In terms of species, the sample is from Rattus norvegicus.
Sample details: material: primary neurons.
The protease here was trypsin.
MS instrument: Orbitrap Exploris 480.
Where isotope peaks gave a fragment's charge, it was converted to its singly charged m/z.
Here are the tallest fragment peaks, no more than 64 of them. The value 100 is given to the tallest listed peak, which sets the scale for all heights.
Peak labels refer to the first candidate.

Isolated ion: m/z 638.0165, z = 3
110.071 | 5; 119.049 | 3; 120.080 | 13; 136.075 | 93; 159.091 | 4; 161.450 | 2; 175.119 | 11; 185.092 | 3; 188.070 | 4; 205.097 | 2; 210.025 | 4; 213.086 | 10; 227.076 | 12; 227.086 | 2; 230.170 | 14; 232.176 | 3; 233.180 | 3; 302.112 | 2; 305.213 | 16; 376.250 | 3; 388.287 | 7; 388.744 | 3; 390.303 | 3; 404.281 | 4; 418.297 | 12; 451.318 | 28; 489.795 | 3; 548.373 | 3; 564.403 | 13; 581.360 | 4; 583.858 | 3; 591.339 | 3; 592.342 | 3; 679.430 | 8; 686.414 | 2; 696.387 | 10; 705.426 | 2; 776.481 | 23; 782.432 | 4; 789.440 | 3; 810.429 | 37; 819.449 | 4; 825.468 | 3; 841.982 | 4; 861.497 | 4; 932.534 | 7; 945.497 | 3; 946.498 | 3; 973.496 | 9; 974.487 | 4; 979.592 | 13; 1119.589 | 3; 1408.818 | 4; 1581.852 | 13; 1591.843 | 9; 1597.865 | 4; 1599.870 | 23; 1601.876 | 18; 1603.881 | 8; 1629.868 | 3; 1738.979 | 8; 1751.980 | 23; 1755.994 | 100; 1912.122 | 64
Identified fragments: 136.075 [Y immonium] | 810.429 [b(4)] | 451.318 [y(1)] | 776.481 [y(4)] | 305.213 [tag ion] | 564.403 [y(2)] | 418.297 [b(1)] | 696.387 [b(3)] | 973.496 [b(5)] | 679.430 [y(3)] | 782.432 [a(4)] | 581.360 [b(2)] | 390.303 [a(1)] | 946.498 [a(5) iso1] | 945.497 [a(5)] | 388.744 [y(4)++]
Best candidate: [+304.2071]-IYDNYYPDLK[+304.2071]
Probability: 0.99
Could also be: none
Mods: a TMTpro tag on the N-terminus and a TMTpro tag on K10
Formula: C78[13C]14H136N14[15N]4O25
Calculated mass: 1911.0275 Da
Error: +0.1 ppm
Explained intensity: 37%
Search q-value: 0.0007
Neutral mass: 1911.028 Da
Stretches of unproven order: none